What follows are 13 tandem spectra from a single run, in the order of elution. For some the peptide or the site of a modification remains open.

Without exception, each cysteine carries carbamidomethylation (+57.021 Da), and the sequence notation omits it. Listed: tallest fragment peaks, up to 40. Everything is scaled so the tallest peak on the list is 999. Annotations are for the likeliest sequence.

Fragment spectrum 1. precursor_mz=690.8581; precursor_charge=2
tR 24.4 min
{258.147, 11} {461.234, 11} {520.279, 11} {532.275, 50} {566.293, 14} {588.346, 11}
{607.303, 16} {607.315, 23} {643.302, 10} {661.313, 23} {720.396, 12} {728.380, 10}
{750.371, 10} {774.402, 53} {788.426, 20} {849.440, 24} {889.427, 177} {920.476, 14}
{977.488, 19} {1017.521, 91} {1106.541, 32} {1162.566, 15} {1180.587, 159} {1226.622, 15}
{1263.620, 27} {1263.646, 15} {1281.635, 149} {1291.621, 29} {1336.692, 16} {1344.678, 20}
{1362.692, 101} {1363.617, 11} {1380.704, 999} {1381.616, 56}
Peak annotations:
y4+: 461.234
y5+: 532.275
y6+: 661.313
y7+: 774.402
y8+: 889.427
y9+: 1017.521
y10+: 1180.587
y11+: 1281.635
b5+: 607.303
b6+: 720.396
b7+: 849.440
b8+: 920.476
b9+: 977.488
b10+: 1106.541
y2-NH3+: 258.147
y6-H2O+: 643.302
y10-H2O+: 1162.566
y11-H2O+: 1263.620
precursor+: 1380.704
int. YKDL: 520.279
Top hit: VTYKDLEAGEQK - 0.99
Calculated mass: 1379.6933 Da
From protein: Histidine--tRNA ligase (hisS, A0A3M7L827)
Neutral mass: 1379.702 Da
Order not shown by the fragments: Q11-K12

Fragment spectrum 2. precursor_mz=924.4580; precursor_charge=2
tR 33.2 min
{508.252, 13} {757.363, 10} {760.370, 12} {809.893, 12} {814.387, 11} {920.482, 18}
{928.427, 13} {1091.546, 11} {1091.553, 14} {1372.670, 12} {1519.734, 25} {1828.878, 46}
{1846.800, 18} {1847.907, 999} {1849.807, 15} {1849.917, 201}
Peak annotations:
y4+: 508.252
y8+: 920.482
y10+: 1091.546
y13+: 1372.670
y14+: 1519.734
y14++: 760.370
y15++: 809.893
b7+: 757.363
b8+: 814.387
b9+: 928.427
precursor+: 1847.907
Top hit: TQVFSGHGNPTTIGFER - 0.90
Calculated mass: 1846.8962 Da
From protein: MBL fold metallo-hydrolase (D1632_16375, A0A3M7L7I0)
Neutral mass: 1846.901 Da
Order not shown by the fragments: T1-Q2, S5-H7, P10-I13, G14-R17

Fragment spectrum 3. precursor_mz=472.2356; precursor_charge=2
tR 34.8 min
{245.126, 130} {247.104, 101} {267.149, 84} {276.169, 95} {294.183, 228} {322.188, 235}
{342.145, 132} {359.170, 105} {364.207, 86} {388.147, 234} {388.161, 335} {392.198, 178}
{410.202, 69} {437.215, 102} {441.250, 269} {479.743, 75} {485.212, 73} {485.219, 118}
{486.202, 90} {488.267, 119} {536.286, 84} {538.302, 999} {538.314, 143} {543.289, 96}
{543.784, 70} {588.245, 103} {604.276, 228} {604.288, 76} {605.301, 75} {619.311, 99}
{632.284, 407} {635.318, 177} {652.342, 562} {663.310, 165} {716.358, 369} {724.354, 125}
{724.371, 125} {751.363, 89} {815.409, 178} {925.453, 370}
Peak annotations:
y2+: 294.183
y3+: 441.250
y4+: 538.302
y5+: 652.342
y6+: 815.409
y2-H2O+: 276.169
y5-NH3+: 635.318
b3-H2O+: 388.161
b4-H2O+: 485.212
b4-NH3+: 486.202
b5-H2O+: 632.284
int. PF: 245.126
int. NPF: 359.170
int. PFF: 392.198
Top hit: QYNPFFK - 0.99
Calculated mass: 942.4600 Da
From protein: MBL fold metallo-hydrolase (D1632_16375, A0A3M7L7I0)
Neutral mass: 942.457 Da
Order not shown by the fragments: F6-K7

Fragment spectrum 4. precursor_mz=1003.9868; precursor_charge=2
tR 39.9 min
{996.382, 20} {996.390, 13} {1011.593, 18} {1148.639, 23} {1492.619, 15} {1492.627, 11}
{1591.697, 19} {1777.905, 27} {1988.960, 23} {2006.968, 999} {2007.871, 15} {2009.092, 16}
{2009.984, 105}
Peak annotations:
y10+: 1011.593
y11+: 1148.639
y16+: 1777.905
b8+: 996.390
b13+: 1492.619
b14+: 1591.697
precursor+: 2006.968
Top hit: NDSYTFMHPDNAVVVAVK - 0.90
Calculated mass: 2005.9568 Da
From protein: Large ribosomal subunit protein bL25 (rplY, A0A3M7TBM1)
Neutral mass: 2005.959 Da
Order not shown by the fragments: N1-D2, S3-M7, P9-V13, V15-K18

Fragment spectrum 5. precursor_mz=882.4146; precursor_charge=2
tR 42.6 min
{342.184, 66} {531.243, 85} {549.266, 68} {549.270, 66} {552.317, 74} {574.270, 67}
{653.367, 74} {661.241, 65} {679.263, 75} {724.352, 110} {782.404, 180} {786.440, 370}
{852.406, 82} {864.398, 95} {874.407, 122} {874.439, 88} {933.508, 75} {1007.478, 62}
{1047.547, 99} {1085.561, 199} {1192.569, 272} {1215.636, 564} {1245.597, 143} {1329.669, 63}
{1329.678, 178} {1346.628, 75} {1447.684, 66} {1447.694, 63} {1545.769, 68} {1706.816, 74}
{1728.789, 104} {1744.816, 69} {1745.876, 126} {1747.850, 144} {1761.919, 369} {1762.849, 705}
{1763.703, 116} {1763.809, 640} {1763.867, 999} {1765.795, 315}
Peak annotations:
y4+: 552.317
y5+: 653.367
y6+: 782.404
y9+: 1085.561
y10+: 1245.597
y11+: 1346.628
y12+: 1447.684
y12++: 724.352
y15+: 1706.816
b7+: 679.263
b7-H2O+: 661.241
precursor+: 1763.809
Top hit: GAGMTTCGFVETYTIR - 0.99
Calculated mass: 1762.8018 Da
Neutral mass: 1762.815 Da
Order not shown by the fragments: A2-M4, G8-V10, Y13-R16

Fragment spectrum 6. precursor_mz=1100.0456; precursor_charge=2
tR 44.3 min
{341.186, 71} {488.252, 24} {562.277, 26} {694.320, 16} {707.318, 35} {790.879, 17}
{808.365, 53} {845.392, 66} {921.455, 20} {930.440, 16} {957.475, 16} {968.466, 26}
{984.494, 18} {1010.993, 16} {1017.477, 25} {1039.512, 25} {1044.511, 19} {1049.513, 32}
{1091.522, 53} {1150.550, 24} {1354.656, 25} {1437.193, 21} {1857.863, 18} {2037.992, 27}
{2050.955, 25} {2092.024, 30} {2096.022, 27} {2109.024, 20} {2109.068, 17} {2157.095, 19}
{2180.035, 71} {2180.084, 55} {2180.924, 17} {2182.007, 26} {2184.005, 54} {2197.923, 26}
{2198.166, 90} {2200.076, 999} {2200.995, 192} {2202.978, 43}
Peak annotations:
y6+: 707.318
y7+: 808.365
y8+: 921.455
y9+: 1049.513
b7+: 694.320
b12+: 1150.550
b5-H2O+: 488.252
precursor-NH3++: 1091.522
Top hit: ITFSGGMASGQIQLTDAQMSR - 0.90
Calculated mass: 2198.0460 Da
Neutral mass: 2198.077 Da
Order not shown by the fragments: I1-M7, A8-I12, D16-R21

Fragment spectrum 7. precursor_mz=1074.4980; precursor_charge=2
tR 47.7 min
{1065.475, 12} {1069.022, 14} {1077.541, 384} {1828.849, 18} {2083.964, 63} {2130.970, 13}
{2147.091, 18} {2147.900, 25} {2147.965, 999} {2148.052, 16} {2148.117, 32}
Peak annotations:
y16+: 1828.849
precursor-H2O++: 1065.475
precursor+: 2147.965
Top hit: GFDGFYHLM(+15.99)DLTSDVSEAK - 0.60
Neutral mass: 2146.981 Da

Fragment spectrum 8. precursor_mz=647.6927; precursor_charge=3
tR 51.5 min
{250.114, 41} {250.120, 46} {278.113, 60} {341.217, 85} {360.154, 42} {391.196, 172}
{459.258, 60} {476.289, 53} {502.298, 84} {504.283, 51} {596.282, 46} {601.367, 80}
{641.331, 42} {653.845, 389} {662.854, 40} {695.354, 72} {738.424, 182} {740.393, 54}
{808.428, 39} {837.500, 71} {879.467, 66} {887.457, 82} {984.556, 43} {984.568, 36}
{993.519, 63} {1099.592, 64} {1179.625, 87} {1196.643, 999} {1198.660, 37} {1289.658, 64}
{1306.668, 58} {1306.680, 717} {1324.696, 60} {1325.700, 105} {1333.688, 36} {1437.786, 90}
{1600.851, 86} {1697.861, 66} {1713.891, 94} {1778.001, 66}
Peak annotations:
y5+: 502.298
y6+: 601.367
y7+: 738.424
y8+: 837.500
y9+: 984.568
y10+: 1099.592
y11+: 1196.643
y12+: 1324.696
y12++: 662.854
y13+: 1437.786
y14+: 1600.851
b3+: 341.217
b4+: 504.283
y11-NH3+: 1179.625
y12-H2O+: 1306.680
y12-H2O++: 653.845
y15-NH3+: 1697.861
a4+: 476.289
int. NY-CO: 250.120
int. NY: 278.113
int. PDF: 360.154
int. LNY: 391.196
int. PDFVH: 596.282
int. PDFVHV: 695.354
Top hit: LLNYIQPDFVHVLANGK - 0.99
Calculated mass: 1940.0520 Da
From protein: Fe-S cluster assembly ATPase SufC (sufC, A0A3M7TCE6)
Neutral mass: 1940.056 Da
Order not shown by the fragments: L1-N3, L13-K17

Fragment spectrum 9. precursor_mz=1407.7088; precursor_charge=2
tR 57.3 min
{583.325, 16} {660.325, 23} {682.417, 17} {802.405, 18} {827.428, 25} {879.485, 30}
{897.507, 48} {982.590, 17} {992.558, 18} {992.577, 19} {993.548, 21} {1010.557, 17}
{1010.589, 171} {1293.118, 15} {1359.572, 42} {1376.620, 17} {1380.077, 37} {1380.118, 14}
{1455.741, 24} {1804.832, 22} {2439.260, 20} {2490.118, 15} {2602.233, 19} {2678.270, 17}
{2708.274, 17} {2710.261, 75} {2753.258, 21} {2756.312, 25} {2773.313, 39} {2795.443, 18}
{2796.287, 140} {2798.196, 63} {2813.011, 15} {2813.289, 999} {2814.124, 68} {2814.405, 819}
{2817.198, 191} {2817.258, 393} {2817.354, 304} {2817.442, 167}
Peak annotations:
y6+: 660.325
y16+: 1804.832
y23+: 2602.233
b6+: 682.417
b8+: 897.507
b9+: 1010.589
y23-NH3++: 1293.118
b8-H2O+: 879.485
b9-H2O+: 992.577
b9-NH3+: 993.548
a9+: 982.590
precursor+: 2814.405
Top hit: LVILNESQLPPFTIEDETDGGEELR - 0.60
Neutral mass: 2813.403 Da

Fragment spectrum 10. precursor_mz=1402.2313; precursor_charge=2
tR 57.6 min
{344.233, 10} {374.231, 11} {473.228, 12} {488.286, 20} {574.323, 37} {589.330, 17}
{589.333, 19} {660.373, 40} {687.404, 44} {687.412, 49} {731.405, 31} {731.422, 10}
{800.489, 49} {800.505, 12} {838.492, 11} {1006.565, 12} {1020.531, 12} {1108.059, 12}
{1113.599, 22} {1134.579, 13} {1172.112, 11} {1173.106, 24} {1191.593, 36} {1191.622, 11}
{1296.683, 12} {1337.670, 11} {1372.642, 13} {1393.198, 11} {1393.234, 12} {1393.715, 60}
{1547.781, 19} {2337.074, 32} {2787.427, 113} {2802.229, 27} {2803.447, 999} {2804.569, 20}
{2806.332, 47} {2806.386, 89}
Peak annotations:
y4+: 488.286
y5+: 589.330
y6+: 660.373
y7+: 731.405
y10+: 1020.531
y11+: 1134.579
y12+: 1191.593
y15+: 1547.781
y23++: 1172.112
b5+: 574.323
b6+: 687.404
b7+: 800.489
precursor-H2O++: 1393.234
precursor-NH3++: 1393.715
precursor+: 2803.447
Top hit: FAEILLINAEAANELGNSTTAATNLNK - 0.90
Calculated mass: 2802.4400 Da
From protein: RagB/SusD family nutrient uptake outer membrane protein (D1632_13010, A0A3M7L919)
Neutral mass: 2802.448 Da
Order not shown by the fragments: F1-I4, N8-A12, N13-L15, S18-T20, N24-K27

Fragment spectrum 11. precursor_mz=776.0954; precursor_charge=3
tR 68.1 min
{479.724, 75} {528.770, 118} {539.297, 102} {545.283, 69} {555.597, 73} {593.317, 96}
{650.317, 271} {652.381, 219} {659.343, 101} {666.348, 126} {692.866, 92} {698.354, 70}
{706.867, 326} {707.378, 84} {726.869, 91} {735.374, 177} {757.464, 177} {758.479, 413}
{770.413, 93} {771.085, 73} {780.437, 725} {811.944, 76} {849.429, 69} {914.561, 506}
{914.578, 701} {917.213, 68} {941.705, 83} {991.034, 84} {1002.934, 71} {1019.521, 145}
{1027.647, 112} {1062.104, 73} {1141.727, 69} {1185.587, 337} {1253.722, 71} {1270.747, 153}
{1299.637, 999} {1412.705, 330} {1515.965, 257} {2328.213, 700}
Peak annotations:
y7+: 758.479
y9+: 914.561
y10+: 1027.647
y12+: 1270.747
b5+: 539.297
b6+: 652.381
b7+: 780.437
b9++: 528.770
b10+: 1185.587
b11+: 1299.637
b11++: 650.317
b12+: 1412.705
b12++: 706.867
b13++: 735.374
y12-NH3+: 1253.722
b12-NH3++: 698.354
b13-NH3++: 726.869
precursor-NH3+++: 770.413
Top hit: VRPDAIQFEENIGVNAIISIK - 0.90
Calculated mass: 2325.2692 Da
From protein: Putative exodeoxyribonuclease 8 PDDEXK-like domain-containing protein (D1632_15575, A0A3M7LAC2)
Neutral mass: 2325.264 Da
Order not shown by the fragments: V1-A5, F8-E9, N15-K21

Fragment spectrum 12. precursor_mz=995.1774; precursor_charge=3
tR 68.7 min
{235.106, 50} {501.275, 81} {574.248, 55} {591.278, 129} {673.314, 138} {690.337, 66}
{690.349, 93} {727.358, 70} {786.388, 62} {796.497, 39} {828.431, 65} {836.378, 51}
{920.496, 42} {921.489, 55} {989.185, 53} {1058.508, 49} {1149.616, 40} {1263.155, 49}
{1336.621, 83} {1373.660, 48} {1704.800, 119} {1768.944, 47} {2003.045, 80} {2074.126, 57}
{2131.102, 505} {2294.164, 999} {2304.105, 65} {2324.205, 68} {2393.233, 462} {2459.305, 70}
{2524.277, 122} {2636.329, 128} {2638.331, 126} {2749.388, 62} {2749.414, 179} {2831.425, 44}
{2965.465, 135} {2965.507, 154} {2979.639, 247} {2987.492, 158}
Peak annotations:
y8+: 796.497
y15++: 828.431
y16+: 1768.944
y17++: 920.496
y18+: 2003.045
y20+: 2131.102
y21+: 2294.164
y22+: 2393.233
y24+: 2636.329
y25+: 2749.414
b2+: 235.106
b5+: 591.278
b6+: 690.349
b5-NH3+: 574.248
b6-NH3+: 673.314
b7-NH3+: 836.378
precursor-H2O+++: 989.185
Top hit: YALNEVYGAYAITVMHEDFPGVLVVGR - 0.90
Calculated mass: 2982.4950 Da
From protein: Glutamine--fructose-6-phosphate aminotransferase [isomerizing] (glmS, A0A3M7L8C3)
Neutral mass: 2982.510 Da
Order not shown by the fragments: Y1-A2, N4-E5, G8-A9, T13-F19, P20-R27

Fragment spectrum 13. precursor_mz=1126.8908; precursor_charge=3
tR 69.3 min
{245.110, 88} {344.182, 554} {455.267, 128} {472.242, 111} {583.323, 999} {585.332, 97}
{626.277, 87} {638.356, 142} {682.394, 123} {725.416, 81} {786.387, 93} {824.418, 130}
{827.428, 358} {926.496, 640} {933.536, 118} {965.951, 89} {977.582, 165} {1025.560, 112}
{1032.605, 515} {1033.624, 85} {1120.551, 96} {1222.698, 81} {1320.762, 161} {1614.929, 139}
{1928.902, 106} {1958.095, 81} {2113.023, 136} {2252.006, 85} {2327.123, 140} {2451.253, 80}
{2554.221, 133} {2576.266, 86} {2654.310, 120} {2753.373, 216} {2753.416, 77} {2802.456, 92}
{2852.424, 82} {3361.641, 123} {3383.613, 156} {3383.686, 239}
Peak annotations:
y14++: 786.387
y17+: 1928.902
y19+: 2113.023
y21+: 2327.123
y24+: 2654.310
y25+: 2753.373
y26+: 2852.424
b5+: 626.277
b7+: 824.418
Top hit: YYAEVVVDLDVIAEPMIADPDVNNEDVSKR - 0.90
Calculated mass: 3377.6337 Da
Neutral mass: 3377.651 Da
Order not shown by the fragments: Y1-E4, D8-L9, D10-V11, I12-A13, E14-M16, I17-R30

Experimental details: Origin (species): Chryseobacterium nematophagum. The study asks how Rhs toxin complexes (RtnA, RtnB, RtnC) of Chryseobacterium nematophagum are secreted and whether secretion depends on the type IX secretion system. Culture supernatant proteins (secretomes) from wild type and a T9SS mutant were compared by label-free proteomics, three replicates each. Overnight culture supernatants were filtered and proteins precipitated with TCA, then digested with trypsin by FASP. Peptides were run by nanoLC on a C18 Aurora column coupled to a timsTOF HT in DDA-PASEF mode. The proteins were cleaved with trypsin. Source instrument: timsTOF HT.